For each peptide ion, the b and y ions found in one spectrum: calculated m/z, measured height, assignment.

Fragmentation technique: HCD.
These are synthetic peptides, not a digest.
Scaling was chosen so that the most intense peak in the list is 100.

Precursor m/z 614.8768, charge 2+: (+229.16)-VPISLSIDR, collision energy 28
175.119 34 y1
329.239 100 b1
450.761 2 y8^2
539.375 3 b3
626.407 2 b4
690.378 2 y6
739.492 3 b5
826.524 3 b6
900.515 53 y8
939.608 1 b7
1054.635 11 b8

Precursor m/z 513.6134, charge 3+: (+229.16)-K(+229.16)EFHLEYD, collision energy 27
134.045 7 y1
297.108 37 y2
358.739 5 b2^2
426.151 2 y3
432.273 9 b3^2
500.803 100 b4^2
557.345 35 b5^2
621.866 81 b6^2
703.398 2 b7^2

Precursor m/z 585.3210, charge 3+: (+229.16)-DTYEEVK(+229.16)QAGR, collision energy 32
175.119 34 y1
232.140 6 y2
303.178 8 y3
345.197 29 b1
394.751 7 y5^2
431.236 8 y4
444.285 54 y6^2
446.245 11 b2
508.806 38 y7^2
573.327 11 y8^2
609.308 21 b3
654.859 17 y9^2
662.363 70 b7^2
705.383 93 y10^2
726.393 53 b8^2
738.351 47 b4
761.911 43 b9^2
788.494 5 y5
790.422 100 b10^2
867.393 61 b5
1016.605 4 y7

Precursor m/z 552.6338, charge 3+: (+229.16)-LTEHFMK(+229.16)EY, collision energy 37
182.081 2 y1
343.254 7 b1
355.705 46 b4^2
429.240 11 b5^2
444.302 12 b2
494.760 2 b6^2
542.278 4 y6^2
573.345 100 b3
668.382 29 y3
710.403 30 b4
799.422 37 y4
857.472 3 b5
946.491 24 y5
988.512 1 b6
1083.549 1 y6

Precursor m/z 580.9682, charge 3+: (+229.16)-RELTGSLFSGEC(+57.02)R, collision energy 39
175.119 30 y1
193.639 8 b1^2
258.161 18 b2^2
304.626 1 y5^2
314.703 4 b3^2
335.150 77 y2
365.226 6 b4^2
378.161 2 y6^2
386.271 4 b1
393.737 13 b5^2
437.253 55 b6^2
464.192 5 y3
493.795 46 b7^2
515.314 4 b2
521.214 38 y4
567.329 26 b8^2
608.246 100 y5
610.845 15 b9^2
628.398 2 b3
639.356 18 b10^2
703.878 20 b11^2
729.446 2 b4
755.314 62 y6
783.893 4 b12^2
786.467 4 b5
868.398 9 y7
873.499 14 b6
955.430 4 y8
986.583 9 b7
1012.452 7 y9
1113.499 3 y10
1133.652 1 b8
1226.583 2 y11

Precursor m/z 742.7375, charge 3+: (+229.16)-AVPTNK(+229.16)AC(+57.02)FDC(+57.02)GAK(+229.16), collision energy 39
301.207 100 b1
376.276 23 y1
400.276 67 b2
447.313 6 y2
504.334 12 y3
535.342 8 b6^2
570.861 6 b7^2
598.376 3 b4
650.876 5 b8^2
664.365 35 y4
712.419 5 b5
724.410 2 b9^2
757.897 3 y9^2
779.392 10 y5
781.924 15 b10^2
814.918 5 y10^2
861.939 2 b11^2
865.442 2 y11^2
890.450 3 b12^2
913.968 34 y12^2
925.968 2 b13^2
926.460 9 y6
963.503 6 y13^2
1086.491 8 y7
1157.528 5 y8

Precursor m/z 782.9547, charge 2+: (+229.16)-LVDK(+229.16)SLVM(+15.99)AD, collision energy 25
343.254 29 b1
352.117 18 y3
442.323 20 b2
451.186 7 y4
501.323 11 b5^2
557.350 64 b3
557.865 35 b6^2
607.400 100 b7^2
680.917 88 b8^2
716.436 95 b9^2
914.608 4 b4
1001.640 2 b5
1008.560 26 y7
1114.724 6 b6
1123.587 6 y8
1213.792 8 b7
1222.655 6 y9

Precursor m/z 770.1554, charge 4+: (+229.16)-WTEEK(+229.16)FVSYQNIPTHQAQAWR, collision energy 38
175.119 23 y1
361.198 6 y2
416.250 9 b1
432.235 11 y3
448.728 26 y7^2
499.252 5 y8^2
517.297 5 b2
547.778 18 y9^2
560.294 8 y4
566.824 40 b5^2
631.331 41 y5
640.358 49 b6^2
646.340 8 b3
689.892 62 b7^2
733.408 71 b8^2
759.390 42 y6
775.382 5 b4
814.940 28 b9^2
816.430 6 b16^3
878.969 53 b10^2
896.449 22 y7
935.991 100 b11^2
992.533 14 b12^2
997.496 15 y8
1094.549 93 y9
1207.633 4 y10

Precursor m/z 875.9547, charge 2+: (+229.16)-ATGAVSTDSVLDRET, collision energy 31
301.207 48 b1
402.255 13 b2
405.209 85 y3
459.276 15 b3
520.236 11 y4
530.314 29 b4
629.382 48 b5
633.320 8 y5
716.414 14 b6
751.904 38 b13^2
816.426 50 b14^2
819.421 100 y7
932.489 77 b8
1019.521 14 b9
1035.495 11 y9
1118.589 16 b10
1221.596 10 y11
1346.700 31 b12
1349.654 13 y13
1450.702 21 y14

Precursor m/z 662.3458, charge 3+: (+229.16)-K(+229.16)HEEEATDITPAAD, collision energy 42
134.045 9 y1
205.082 13 y2
276.119 5 y3
294.218 2 b1^2
362.747 8 b2^2
373.172 21 y4
427.268 16 b3^2
491.790 18 b4^2
556.311 33 b5^2
587.428 6 b1
591.830 19 b6^2
642.353 8 b7^2
699.867 100 b8^2
724.487 1 b2
756.409 4 b9^2
1111.615 1 b5

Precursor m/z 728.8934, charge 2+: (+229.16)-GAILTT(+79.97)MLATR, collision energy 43
175.119 100 y1
276.167 15 y2
287.192 39 b1
347.204 21 y3
358.229 85 b2
460.288 12 y4
471.313 94 b3
584.397 67 b4
591.328 28 y5
685.445 13 b5

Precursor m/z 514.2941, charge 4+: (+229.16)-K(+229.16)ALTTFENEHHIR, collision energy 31
175.119 83 y1
213.135 17 y3^2
281.664 52 y4^2
288.203 35 y2
294.218 4 b1^2
329.736 9 b2^2
346.185 13 y5^2
386.278 13 b3^2
403.207 26 y6^2
425.262 96 y3
436.802 22 b4^2
467.728 4 y7^2
487.326 70 b5^2
543.972 26 b10^3
560.860 43 b6^2
562.321 57 y4
589.658 22 b11^3
625.381 100 b7^2
627.353 17 b12^3
682.403 83 b8^2
691.363 17 y5
746.924 87 b9^2
805.406 22 y6
815.454 17 b10^2
934.449 9 y7
1081.517 4 y8

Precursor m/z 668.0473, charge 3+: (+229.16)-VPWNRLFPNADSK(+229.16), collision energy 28
329.239 100 b1
376.276 5 y1
430.737 18 y6^2
441.761 9 b5^2
463.308 36 y2
498.303 2 b6^2
504.272 2 y7^2
571.837 13 b7^2
578.335 7 y3
620.364 2 b8^2
638.864 1 y9^2
649.372 12 y4
677.385 2 b9^2
712.904 2 b10^2
763.415 2 y5
770.417 23 b11^2
837.452 80 y12^2
860.468 8 y6

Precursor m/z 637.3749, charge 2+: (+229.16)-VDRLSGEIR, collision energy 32
175.119 40 y1
288.203 100 y2
329.239 5 b1
415.746 16 y7^2
444.266 21 b2
473.259 1 y8^2
474.267 2 y4
493.777 4 b7^2
550.319 4 b8^2
561.299 1 y5
600.367 6 b3
674.383 8 y6
800.483 2 b5
830.484 13 y7
857.504 3 b6
986.547 74 b7
1099.631 14 b8